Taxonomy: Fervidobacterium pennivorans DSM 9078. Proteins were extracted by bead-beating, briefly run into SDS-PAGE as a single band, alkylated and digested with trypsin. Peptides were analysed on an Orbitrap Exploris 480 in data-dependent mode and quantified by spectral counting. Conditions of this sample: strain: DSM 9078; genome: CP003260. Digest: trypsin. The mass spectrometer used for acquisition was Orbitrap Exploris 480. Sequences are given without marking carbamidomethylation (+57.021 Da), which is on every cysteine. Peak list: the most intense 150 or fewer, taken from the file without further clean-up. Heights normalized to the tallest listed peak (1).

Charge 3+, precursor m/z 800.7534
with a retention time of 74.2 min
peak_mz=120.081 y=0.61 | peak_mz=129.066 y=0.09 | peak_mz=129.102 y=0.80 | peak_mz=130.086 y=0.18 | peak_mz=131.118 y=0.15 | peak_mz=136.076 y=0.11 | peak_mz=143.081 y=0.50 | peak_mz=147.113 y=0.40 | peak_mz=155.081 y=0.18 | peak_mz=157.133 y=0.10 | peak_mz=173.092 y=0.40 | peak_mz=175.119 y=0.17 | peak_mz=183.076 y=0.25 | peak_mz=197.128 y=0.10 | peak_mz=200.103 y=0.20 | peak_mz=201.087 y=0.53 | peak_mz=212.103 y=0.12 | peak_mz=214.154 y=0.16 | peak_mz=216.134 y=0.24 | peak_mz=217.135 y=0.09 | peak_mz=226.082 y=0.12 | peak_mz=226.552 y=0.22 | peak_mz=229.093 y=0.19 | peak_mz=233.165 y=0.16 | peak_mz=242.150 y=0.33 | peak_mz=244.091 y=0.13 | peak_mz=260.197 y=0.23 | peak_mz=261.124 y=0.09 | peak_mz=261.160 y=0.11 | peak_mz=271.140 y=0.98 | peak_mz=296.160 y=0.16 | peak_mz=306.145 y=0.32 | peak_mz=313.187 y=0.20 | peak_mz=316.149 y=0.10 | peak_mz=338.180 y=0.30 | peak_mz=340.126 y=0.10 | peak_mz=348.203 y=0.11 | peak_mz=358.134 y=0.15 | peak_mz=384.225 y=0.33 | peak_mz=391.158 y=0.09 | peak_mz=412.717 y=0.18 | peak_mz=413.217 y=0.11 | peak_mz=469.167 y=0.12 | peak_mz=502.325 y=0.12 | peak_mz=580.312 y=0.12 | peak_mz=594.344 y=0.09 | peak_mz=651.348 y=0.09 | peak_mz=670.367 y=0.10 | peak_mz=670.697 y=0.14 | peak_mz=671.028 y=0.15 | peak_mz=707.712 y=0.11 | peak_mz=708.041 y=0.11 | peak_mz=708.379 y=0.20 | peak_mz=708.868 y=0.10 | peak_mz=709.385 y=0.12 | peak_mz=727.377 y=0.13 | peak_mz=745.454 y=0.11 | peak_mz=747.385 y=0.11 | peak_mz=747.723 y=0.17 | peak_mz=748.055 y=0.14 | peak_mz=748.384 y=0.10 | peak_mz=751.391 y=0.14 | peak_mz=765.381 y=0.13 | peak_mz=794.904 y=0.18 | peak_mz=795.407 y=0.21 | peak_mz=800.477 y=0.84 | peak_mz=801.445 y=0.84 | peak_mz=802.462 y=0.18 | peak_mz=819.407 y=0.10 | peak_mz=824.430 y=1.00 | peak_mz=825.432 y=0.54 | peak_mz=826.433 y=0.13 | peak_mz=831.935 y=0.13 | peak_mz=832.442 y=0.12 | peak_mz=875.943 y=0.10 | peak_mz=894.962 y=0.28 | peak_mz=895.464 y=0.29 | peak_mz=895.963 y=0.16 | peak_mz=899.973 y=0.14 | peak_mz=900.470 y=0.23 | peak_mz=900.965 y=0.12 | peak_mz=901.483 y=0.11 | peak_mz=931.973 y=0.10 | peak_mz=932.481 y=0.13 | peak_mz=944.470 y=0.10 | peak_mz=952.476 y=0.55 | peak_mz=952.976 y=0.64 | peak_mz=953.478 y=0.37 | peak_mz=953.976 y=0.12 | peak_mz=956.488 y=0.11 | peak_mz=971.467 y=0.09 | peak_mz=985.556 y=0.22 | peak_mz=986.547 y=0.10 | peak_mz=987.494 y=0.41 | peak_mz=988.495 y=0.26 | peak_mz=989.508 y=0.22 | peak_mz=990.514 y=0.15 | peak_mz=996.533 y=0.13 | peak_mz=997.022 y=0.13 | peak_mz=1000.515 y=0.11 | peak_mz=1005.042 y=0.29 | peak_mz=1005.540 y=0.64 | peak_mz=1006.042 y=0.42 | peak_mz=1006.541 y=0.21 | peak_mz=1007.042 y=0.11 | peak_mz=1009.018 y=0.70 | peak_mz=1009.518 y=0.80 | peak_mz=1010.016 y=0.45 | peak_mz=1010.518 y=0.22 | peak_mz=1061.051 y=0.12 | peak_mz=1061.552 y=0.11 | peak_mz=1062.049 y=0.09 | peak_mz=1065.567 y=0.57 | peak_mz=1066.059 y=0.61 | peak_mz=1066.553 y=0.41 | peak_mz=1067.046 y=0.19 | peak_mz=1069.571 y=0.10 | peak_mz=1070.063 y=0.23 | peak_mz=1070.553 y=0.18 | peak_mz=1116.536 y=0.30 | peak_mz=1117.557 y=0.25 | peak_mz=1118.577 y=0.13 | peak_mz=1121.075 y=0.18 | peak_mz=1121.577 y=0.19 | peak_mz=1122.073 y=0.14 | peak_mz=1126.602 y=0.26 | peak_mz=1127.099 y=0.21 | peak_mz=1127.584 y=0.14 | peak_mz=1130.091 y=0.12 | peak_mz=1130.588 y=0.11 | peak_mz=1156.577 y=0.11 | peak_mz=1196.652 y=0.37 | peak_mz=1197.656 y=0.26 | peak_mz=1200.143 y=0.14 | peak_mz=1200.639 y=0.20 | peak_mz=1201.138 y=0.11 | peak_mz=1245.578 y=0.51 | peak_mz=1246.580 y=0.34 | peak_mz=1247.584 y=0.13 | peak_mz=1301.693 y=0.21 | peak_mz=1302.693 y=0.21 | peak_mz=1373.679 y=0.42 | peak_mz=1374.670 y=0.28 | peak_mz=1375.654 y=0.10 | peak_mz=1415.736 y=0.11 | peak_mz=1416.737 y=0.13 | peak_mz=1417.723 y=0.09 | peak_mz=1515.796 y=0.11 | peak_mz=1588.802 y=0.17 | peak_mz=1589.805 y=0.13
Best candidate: AAQLLDSISKKEEYPFLEYR
Estimated confidence: secure
Also possible: -
Mods: none; Monoisotopic mass: 2399.2373 Da; Error: +0.5 ppm; Backbone bonds with an ion: 16 of 19; Neutral mass: 2399.238 Da
Ion assignments:
mz,ion
175.119,y1
338.180,y2
580.312,y4
727.377,y5
824.430,y6
412.717,y6²⁺
987.494,y7
1116.536,y8
1245.578,y9
1373.679,y10
751.391,y11²⁺
1588.802,y12
794.904,y12²⁺
894.962,y14²⁺
952.476,y15²⁺
1009.018,y16²⁺
1065.567,y17²⁺
143.081,b2
271.140,b3
384.225,b4
1121.075,y18-NH3²⁺
200.103,AQ internal
214.154,QL-CO internal
216.134,SK internal
233.165,FL-CO internal
242.150,QL internal
261.124,YP internal
261.160,FL internal
313.187,AQL internal
316.149,LDS internal
120.081,F immonium
136.076,Y immonium
217.135,SK internal+i
413.217,y6²⁺+i
795.407,y12²⁺+i
825.432,y6+i
826.433,y6+2i
895.464,y14²⁺+i
895.963,y14²⁺+2i
952.976,y15²⁺+i
953.478,y15²⁺+2i
953.976,y15²⁺+3i
988.495,y7+i
1009.518,y16²⁺+i
1010.016,y16²⁺+2i
1010.518,y16²⁺+3i
1121.577,y18-NH3²⁺+i
1122.073,y18-NH3²⁺+2i
1246.580,y9+i
1247.584,y9+2i
1589.805,y12+i